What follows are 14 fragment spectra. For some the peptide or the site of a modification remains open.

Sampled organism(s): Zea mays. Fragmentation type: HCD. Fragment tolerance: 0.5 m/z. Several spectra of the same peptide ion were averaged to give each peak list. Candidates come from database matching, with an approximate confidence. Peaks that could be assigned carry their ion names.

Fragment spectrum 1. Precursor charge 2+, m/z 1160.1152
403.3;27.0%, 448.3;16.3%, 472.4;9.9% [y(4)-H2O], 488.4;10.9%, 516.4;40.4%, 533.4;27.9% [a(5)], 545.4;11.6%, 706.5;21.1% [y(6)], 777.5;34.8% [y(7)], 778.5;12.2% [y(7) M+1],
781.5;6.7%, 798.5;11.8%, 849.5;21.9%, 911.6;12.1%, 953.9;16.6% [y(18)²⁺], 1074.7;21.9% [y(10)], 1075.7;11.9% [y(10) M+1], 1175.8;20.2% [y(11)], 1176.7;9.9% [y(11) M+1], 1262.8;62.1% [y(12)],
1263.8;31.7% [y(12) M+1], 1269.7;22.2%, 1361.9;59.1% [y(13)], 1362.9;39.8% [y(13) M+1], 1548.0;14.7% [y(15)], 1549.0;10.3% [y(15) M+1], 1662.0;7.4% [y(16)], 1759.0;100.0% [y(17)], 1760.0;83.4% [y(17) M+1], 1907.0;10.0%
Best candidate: ADNIFPNSVVSTLIAATDPFVK
Certainty: 90%
Runners-up: none
Molecular formula: C106H167N25O33
Monoisotopic mass: 2318.2158 Da
Intensity explained: 76%
Bond coverage: 10 of 21

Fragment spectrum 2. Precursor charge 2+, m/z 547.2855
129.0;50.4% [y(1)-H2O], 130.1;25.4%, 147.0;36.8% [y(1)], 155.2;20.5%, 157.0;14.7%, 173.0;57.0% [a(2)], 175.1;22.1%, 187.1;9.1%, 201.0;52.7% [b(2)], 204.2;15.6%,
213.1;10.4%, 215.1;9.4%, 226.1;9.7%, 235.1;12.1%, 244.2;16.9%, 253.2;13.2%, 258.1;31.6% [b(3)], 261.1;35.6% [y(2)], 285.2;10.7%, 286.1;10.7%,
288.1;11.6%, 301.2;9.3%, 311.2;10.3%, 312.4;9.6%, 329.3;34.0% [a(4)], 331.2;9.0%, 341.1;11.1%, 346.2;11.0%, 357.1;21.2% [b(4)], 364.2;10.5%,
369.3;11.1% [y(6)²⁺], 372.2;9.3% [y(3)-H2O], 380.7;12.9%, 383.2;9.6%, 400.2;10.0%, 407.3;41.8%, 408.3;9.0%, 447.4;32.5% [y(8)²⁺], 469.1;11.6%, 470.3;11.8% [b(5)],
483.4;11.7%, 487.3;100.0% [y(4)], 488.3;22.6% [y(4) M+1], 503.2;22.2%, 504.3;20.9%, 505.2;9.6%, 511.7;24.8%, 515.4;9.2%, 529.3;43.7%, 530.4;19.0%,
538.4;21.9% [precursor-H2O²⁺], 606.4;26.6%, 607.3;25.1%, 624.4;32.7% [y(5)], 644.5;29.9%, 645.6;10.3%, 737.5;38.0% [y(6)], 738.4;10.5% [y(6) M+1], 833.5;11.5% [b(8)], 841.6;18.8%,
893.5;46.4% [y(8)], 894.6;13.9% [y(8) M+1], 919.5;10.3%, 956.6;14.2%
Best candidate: AEGVIHPENK
Certainty: 99%
Runners-up: none
Molecular formula: C47H76N14O16
Monoisotopic mass: 1092.5564 Da
Intensity explained: 50%
Bond coverage: 7 of 9

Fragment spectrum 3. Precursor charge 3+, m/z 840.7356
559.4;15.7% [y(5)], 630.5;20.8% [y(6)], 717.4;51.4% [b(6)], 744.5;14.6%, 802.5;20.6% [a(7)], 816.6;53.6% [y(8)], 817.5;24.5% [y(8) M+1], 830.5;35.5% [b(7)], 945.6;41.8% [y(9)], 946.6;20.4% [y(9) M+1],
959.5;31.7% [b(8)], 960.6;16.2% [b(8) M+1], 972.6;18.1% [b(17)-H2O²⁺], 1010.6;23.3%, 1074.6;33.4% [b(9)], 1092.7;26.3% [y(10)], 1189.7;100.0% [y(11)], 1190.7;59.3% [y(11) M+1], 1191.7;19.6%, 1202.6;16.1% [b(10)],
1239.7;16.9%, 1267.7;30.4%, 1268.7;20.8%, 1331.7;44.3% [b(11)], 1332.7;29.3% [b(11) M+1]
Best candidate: ERVNAM(ox)IEDQEPFEGEALLDAK
Certainty: 99%
Runners-up: none
Molecular formula: C107H170N28O40S
Monoisotopic mass: 2519.1850 Da
Intensity explained: 84%
Bond coverage: 11 of 21

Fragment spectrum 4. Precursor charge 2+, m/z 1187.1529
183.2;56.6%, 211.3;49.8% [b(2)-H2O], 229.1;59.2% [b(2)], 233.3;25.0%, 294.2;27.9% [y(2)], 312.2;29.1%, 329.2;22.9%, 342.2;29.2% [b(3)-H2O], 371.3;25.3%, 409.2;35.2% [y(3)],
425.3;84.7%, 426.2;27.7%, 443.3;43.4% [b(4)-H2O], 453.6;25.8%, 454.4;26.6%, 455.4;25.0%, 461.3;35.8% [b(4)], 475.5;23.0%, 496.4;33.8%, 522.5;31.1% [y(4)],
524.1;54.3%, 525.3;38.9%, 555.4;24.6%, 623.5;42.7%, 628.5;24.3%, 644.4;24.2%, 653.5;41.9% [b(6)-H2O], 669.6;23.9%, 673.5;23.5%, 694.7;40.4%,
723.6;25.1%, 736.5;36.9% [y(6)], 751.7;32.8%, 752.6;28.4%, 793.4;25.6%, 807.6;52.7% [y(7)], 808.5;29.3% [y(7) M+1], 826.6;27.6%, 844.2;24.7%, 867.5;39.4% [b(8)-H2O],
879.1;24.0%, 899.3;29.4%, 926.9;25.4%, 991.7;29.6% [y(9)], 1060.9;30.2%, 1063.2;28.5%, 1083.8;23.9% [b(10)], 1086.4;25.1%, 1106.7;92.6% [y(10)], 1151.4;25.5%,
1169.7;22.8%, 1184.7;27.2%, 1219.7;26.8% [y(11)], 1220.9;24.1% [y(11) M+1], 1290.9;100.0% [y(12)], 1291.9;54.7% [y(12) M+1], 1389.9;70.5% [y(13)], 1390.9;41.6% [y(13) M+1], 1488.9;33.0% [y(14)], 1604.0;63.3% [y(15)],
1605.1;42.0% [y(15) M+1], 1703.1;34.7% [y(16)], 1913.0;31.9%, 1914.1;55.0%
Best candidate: EVMTPLVDVVAIDAIATLIDFK
Certainty: 99%
Runners-up: none
Molecular formula: C109H181N23O33S
Monoisotopic mass: 2372.2913 Da
Intensity explained: 49%
Bond coverage: 15 of 21

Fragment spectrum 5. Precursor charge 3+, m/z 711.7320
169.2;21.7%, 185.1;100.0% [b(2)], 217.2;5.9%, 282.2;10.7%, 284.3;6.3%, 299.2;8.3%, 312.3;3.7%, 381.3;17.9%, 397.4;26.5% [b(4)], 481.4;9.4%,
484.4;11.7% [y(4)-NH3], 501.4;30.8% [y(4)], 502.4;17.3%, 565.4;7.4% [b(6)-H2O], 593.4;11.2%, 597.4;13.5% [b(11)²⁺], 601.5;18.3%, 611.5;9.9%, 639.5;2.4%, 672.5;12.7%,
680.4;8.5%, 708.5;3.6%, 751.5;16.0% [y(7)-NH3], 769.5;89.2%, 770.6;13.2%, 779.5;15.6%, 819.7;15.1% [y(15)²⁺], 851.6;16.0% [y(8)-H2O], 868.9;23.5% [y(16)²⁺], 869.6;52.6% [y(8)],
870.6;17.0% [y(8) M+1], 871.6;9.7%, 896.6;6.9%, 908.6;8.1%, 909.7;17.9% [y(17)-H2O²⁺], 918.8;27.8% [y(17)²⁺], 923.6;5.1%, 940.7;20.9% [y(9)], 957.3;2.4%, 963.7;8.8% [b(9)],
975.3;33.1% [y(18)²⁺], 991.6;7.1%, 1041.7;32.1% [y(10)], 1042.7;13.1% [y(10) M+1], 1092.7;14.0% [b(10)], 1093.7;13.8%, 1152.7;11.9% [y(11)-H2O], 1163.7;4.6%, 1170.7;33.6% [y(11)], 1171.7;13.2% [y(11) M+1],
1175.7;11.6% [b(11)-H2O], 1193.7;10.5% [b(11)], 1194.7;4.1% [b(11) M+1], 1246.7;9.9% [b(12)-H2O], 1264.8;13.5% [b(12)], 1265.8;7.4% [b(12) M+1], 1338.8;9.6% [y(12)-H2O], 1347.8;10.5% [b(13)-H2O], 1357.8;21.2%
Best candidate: AILVVSGHWETATPAVNVIR
Certainty: 99%
Runners-up: none
Molecular formula: C97H157N27O27
Monoisotopic mass: 2132.1742 Da
Intensity explained: 63%
Bond coverage: 9 of 19

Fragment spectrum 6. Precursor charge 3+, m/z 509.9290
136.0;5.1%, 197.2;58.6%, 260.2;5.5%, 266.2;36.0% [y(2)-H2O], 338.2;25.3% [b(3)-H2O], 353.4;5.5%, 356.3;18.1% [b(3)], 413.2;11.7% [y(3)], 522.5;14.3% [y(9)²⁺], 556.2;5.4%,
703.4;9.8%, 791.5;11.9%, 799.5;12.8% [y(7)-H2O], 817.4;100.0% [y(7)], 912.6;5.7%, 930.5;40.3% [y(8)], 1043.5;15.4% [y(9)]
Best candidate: ELLELLDSMAEHK
Certainty: 90%
Runners-up: none
Molecular formula: C66H110N16O23S
Monoisotopic mass: 1526.7650 Da
Intensity explained: 72%
Bond coverage: 5 of 12

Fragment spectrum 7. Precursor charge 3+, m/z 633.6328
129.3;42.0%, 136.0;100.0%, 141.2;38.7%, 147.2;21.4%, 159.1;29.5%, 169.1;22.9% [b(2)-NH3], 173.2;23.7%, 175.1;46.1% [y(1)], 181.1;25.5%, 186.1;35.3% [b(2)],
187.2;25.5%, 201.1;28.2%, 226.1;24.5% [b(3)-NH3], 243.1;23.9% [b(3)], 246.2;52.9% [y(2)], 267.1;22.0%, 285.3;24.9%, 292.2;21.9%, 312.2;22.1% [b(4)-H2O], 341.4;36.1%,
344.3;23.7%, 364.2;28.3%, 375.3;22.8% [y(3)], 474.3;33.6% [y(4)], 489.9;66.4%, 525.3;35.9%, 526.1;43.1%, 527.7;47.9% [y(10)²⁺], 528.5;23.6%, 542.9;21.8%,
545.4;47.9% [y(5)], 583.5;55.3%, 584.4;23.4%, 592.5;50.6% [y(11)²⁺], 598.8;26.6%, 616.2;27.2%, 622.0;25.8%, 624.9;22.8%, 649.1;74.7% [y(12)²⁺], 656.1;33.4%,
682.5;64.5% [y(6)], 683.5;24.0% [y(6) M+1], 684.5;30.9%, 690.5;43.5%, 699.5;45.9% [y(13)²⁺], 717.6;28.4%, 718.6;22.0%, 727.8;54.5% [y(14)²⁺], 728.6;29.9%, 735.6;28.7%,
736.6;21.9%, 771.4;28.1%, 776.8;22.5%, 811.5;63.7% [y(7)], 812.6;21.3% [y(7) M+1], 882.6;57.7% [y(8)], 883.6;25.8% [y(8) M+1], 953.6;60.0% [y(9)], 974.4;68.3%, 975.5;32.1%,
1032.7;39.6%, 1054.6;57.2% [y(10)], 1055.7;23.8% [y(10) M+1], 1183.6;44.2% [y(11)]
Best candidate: ANGSN(deam)GTLETAAEHAVEAR
Certainty: 98%
Runners-up: none
Molecular formula: C76H123N25O32
Monoisotopic mass: 1897.8766 Da
Intensity explained: 45%
Bond coverage: 16 of 18

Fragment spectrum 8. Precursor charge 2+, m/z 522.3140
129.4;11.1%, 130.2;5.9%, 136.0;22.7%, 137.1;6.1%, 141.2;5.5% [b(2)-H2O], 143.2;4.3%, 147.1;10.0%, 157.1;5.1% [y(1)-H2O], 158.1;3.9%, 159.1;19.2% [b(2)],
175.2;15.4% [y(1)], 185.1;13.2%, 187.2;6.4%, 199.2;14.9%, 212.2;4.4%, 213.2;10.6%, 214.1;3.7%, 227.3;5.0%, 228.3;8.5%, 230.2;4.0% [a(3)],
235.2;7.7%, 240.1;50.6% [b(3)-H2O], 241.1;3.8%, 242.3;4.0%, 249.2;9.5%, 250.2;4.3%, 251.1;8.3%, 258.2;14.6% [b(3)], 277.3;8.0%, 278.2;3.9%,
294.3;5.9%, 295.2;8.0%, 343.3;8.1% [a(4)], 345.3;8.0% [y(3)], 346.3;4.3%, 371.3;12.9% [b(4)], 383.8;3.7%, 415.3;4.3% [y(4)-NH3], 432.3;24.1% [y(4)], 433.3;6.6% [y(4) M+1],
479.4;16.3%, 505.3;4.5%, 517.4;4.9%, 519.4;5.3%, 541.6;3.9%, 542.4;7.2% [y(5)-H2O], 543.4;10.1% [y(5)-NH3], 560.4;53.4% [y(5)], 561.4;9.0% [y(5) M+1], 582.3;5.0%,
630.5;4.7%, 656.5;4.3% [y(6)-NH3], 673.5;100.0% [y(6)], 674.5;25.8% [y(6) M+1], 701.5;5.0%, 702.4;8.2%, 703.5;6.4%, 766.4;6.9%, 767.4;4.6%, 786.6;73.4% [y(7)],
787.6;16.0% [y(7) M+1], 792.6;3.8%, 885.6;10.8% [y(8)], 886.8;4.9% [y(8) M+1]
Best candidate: ASVIIQSGIR
Certainty: 99%
Runners-up: none
Molecular formula: C45H82N14O14
Monoisotopic mass: 1042.6135 Da
Intensity explained: 64%
Bond coverage: 7 of 9

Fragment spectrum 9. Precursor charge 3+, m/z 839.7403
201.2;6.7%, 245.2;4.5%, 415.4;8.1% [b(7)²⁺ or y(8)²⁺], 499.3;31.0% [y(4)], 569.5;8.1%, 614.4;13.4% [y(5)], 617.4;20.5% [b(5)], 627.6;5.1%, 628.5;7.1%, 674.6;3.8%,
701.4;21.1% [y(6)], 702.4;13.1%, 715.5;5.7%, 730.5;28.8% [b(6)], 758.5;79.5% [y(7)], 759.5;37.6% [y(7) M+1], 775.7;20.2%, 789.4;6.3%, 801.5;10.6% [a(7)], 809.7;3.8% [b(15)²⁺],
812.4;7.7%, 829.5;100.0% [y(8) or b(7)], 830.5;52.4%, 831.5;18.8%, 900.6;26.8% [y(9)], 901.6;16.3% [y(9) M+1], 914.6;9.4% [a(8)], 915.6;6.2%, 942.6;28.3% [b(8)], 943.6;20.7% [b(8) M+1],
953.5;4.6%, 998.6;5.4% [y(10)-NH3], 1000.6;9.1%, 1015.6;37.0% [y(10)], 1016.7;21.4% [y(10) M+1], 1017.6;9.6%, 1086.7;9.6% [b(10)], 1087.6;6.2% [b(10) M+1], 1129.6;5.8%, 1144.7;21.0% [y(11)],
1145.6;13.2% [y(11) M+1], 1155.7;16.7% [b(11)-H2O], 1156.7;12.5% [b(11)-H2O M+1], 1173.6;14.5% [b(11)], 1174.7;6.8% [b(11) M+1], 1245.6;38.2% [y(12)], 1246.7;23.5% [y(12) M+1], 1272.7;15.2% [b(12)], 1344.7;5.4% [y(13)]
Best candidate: ERTDDIVLGSSVTEDAAGSDNLPR
Certainty: 99%
Runners-up: none
Molecular formula: C102H169N31O43
Monoisotopic mass: 2516.1991 Da
Intensity explained: 78%
Bond coverage: 13 of 23

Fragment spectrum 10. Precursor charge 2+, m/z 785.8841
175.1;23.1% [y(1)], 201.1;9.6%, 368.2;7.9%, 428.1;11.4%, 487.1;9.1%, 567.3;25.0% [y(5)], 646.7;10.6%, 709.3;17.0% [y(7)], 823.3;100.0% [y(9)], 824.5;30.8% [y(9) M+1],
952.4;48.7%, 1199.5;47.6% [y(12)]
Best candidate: ATAQTFQGGAAASYAR
Certainty: 90%
Runners-up: none
Molecular formula: C67H103N21O23
Monoisotopic mass: 1569.7536 Da
Intensity explained: 71%
Bond coverage: 5 of 15

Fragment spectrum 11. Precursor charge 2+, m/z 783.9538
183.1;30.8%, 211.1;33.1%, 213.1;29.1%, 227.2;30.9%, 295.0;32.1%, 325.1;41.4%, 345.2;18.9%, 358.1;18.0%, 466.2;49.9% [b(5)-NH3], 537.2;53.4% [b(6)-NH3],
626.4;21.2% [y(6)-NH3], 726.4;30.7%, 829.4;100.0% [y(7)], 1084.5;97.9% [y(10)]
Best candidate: ALANLAIAWPNTIAK
Certainty: 60%
Runners-up: other, 40%

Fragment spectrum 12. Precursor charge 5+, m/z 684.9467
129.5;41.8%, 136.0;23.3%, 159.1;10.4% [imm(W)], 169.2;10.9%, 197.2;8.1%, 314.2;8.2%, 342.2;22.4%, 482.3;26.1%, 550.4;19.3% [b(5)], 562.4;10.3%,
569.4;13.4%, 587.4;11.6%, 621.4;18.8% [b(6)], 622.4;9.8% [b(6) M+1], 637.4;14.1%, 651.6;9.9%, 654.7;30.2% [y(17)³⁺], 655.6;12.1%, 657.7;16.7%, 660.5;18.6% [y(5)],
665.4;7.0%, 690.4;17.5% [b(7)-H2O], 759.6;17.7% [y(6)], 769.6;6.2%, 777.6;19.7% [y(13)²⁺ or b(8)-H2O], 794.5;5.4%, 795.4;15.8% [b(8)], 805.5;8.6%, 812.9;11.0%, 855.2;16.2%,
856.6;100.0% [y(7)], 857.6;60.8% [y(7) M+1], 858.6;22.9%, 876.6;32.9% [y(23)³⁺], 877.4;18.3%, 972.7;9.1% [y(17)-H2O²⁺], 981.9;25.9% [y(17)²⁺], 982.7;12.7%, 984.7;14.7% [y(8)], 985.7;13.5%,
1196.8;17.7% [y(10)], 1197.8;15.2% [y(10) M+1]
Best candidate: AHPPFASSPSSM(ox)FVHSLALDEPDKPVVLSWR
Certainty: 90%
Runners-up: none
Molecular formula: C156H234N40O45S
Monoisotopic mass: 3419.6972 Da
Intensity explained: 56%
Bond coverage: 9 of 30

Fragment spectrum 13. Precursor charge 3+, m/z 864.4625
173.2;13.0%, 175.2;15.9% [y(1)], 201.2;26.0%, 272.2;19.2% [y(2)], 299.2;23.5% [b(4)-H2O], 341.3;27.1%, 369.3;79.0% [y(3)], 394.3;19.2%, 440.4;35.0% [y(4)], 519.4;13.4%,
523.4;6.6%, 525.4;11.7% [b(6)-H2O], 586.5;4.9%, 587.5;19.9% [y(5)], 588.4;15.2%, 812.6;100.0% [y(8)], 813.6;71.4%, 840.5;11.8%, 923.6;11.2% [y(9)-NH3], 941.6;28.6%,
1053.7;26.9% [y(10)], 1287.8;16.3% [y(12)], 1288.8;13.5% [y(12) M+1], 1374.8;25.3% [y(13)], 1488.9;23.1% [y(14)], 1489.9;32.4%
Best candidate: ASASLLGVPLGHNSSFLQGPAFAPPR
Certainty: 90%
Runners-up: none
Molecular formula: C118H183N33O33
Monoisotopic mass: 2590.3656 Da
Intensity explained: 61%
Bond coverage: 10 of 25

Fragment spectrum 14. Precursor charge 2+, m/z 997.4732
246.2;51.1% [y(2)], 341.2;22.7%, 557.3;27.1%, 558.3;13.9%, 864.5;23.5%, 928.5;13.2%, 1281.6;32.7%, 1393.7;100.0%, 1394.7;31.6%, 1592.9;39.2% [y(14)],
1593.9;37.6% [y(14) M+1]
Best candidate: AGC(cam)LSILC(cam)EDEMQAVAVK
Certainty: 60%
Runners-up: other, 40%